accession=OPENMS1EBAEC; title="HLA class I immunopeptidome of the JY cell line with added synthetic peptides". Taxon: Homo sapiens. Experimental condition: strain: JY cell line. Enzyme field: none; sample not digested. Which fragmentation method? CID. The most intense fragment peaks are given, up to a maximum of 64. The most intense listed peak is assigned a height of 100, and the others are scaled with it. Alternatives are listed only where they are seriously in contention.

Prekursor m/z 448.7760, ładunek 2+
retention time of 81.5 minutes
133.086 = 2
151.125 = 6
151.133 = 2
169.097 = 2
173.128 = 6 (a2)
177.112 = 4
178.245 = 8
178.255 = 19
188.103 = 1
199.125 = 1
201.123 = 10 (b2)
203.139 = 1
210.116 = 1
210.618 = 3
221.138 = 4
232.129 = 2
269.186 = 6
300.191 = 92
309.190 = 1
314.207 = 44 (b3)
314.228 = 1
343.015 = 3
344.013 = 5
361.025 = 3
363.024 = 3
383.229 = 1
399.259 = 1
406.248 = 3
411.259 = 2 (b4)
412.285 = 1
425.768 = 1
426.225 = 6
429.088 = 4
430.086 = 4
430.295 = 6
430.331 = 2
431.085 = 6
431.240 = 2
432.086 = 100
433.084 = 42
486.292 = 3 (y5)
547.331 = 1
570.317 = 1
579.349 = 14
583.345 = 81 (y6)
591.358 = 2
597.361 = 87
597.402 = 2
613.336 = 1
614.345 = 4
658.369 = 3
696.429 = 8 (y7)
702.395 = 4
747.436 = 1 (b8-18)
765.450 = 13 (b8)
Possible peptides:
* ISLPPGLSI, probability 75%
* SLVSIPPAL, probability 5%
* TVIPGPLSL, probability 5%
More than one sequence is compatible with the scan.
Precursor neutral mass: 895.537 Da